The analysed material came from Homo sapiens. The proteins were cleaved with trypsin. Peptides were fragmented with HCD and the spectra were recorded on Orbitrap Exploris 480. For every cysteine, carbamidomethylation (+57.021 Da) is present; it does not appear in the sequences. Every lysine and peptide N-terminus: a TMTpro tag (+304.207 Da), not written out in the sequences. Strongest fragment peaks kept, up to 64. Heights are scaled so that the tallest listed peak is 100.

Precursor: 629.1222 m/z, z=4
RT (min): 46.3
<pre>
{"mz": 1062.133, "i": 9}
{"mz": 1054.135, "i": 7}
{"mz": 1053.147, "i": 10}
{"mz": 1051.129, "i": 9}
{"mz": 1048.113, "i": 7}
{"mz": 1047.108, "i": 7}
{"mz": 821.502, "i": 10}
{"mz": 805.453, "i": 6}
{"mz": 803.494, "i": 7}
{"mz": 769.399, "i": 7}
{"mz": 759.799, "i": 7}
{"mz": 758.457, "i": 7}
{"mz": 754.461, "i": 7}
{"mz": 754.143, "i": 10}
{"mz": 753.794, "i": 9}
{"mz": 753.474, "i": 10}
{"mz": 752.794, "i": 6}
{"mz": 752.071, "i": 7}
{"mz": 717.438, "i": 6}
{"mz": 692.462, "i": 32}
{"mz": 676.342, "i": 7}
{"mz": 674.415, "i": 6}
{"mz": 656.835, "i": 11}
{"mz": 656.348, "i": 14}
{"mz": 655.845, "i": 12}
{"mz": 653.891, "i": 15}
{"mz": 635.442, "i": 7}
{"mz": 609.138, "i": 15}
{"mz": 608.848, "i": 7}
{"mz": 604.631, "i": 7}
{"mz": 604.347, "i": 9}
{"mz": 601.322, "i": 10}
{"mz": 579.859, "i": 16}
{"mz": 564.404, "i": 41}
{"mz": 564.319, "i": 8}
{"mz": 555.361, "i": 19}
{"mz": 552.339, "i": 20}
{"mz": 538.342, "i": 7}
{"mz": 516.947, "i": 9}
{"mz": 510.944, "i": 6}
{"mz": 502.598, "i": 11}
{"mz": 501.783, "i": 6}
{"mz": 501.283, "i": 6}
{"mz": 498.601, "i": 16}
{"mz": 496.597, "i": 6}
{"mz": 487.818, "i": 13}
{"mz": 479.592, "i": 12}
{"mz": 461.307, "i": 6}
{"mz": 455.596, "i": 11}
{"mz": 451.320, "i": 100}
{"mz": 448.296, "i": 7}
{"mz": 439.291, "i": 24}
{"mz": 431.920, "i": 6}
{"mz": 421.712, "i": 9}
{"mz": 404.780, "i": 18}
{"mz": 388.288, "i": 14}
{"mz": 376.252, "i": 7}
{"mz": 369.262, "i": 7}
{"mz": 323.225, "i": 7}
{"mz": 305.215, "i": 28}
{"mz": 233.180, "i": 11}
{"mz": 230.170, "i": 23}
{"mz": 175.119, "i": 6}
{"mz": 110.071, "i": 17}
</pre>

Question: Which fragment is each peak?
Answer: y1 = 451.320; y4^2 = 555.361; b1 = 376.252; b4 = 674.415; b5 = 805.453; b7-H3PO4^2 = 653.891; precursor-H3PO4^4 = 604.631; whole tag = 305.215

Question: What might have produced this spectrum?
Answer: AGLQMKS(ph)PEKK, 99%